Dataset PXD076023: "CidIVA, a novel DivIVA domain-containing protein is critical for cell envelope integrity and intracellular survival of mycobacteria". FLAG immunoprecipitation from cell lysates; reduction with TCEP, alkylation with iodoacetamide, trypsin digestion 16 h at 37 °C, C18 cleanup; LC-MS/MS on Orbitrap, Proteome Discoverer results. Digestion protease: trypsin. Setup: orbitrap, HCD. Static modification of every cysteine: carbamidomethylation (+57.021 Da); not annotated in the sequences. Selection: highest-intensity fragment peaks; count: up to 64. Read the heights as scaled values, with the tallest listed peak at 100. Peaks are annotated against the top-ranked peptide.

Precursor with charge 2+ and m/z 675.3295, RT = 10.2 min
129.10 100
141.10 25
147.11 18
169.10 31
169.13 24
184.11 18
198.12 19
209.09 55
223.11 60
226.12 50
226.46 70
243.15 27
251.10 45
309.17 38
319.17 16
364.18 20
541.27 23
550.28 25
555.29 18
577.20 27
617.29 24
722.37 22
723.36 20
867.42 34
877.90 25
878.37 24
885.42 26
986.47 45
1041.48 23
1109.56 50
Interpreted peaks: 147.11 [y1 +K] | 722.37 [y6] | 885.42 [y7 +Y] | 986.47 [y8 +T] | 550.28 [y9++ +L] | 251.10 [b2 +SY] | 364.18 [b3 +L] | 129.10 [y1-H2O] | 867.42 [y7-H2O] | 541.27 [y9-H2O++] | 223.11 [a2]
Sequence: SYLTYHATHEK, probability 99%
Calculated monoisotopic mass: 1348.6412 Da
Error: +2.4 ppm
Backbone bonds with an ion: 5 of 10